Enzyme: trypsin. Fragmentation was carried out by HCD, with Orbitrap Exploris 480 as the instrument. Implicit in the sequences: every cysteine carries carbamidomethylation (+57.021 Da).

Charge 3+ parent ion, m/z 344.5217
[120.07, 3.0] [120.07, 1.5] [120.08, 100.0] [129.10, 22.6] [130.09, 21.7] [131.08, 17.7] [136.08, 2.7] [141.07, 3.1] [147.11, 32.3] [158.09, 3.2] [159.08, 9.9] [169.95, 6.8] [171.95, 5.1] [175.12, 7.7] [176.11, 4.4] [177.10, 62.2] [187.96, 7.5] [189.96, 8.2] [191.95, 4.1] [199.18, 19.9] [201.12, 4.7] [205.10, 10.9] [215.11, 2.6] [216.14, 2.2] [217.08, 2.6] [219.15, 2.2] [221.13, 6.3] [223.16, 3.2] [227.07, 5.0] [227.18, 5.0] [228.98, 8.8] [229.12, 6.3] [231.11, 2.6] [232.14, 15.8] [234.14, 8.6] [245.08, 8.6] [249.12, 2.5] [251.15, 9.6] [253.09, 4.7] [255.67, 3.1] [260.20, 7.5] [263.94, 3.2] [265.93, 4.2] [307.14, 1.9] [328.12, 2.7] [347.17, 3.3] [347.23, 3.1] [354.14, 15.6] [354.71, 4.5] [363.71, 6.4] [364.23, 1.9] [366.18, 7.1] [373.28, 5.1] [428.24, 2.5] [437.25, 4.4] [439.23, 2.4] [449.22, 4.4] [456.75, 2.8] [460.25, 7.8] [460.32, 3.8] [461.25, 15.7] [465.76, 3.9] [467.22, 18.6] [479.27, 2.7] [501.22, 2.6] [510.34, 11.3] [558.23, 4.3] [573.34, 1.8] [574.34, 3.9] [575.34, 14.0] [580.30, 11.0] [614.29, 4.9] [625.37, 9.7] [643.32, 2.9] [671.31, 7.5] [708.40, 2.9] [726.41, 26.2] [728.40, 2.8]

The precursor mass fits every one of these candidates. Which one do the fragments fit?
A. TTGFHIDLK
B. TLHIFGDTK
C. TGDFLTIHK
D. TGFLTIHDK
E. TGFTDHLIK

Answer: E

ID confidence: high
Peaks accounted for: F immonium = 120.08, y1 = 147.11, y6 = 726.41, y1-H2O = 129.10, y1-NH3 = 130.09, int. TDHL = 467.22, a2 = 131.08, int. TDH = 354.14, y4 = 510.34, b2 = 159.08, y5 = 625.37, y2 = 260.20, int. DHL = 366.18, y6++ = 363.71, y3 = 373.28, y6-H2O++ = 354.71, y7++ = 437.25, y8++ = 465.76, y4++ = 255.67, b2-H2O = 141.07, y6-H2O = 708.40, y8-H2O++ = 456.75, int. DHLI = 479.27, y7-H2O++ = 428.24